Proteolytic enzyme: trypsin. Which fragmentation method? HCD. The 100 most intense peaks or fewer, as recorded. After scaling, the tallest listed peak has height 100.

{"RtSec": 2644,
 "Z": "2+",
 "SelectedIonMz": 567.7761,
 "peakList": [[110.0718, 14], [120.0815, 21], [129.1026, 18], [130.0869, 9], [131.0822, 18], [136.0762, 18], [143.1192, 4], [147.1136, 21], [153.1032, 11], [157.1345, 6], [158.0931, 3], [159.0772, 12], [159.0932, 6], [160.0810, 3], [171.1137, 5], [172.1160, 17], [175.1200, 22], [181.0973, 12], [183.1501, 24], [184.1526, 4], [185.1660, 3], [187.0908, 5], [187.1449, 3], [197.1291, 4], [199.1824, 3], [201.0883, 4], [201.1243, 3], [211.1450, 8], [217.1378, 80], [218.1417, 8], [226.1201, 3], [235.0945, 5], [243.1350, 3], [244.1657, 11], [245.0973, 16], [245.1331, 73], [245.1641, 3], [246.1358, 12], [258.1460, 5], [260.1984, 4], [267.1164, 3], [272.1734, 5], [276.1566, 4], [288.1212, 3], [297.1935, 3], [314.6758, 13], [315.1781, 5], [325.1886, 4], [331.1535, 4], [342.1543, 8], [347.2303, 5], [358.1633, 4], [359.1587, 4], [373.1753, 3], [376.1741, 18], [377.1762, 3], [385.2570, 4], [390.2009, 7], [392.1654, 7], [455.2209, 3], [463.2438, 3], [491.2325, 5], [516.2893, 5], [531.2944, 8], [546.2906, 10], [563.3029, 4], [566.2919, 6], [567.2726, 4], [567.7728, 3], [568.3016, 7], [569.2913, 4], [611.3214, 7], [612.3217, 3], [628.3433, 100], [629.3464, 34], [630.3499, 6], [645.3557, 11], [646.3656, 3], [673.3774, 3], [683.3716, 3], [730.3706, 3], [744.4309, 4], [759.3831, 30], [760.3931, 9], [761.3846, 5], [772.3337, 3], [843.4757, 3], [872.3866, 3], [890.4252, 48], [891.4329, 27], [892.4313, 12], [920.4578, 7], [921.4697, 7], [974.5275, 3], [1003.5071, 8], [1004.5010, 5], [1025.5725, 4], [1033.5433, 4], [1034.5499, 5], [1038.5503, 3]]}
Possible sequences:
1. MLMMPGGIER (high, 99%)
PTMs: none
Elemental formula: C47H83N13O13S3
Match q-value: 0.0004
Peak identities: 175.12 (y1 +R) | 531.29 (y5) | 628.34 (y6 +P) | 314.68 (y6++) | 759.38 (y7 +M) | 890.43 (y8 +M) | 1003.51 (y9 +L) | 245.13 (b2 +ML) | 376.17 (b3 +M) | 158.09 (y1-NH3) | 611.32 (y6-NH3) | 358.16 (b3-H2O) | 217.14 (a2) | 143.12 (int(GI-CO)) | 171.11 (int(GI)) | 243.14 (int(IE)) | 325.19 (int(PGGI)) | 218.14 (a2 M+1) | 246.14 (b2 M+1) | 315.18 (y6++ M+1) | 377.18 (b3 M+1) | 612.32 (y6-NH3 M+1) | 629.35 (y6 M+1) | 630.35 (y6 M+2) | 760.39 (y7 M+1) | 891.43 (y8 M+1) | 892.43 (y8 M+2)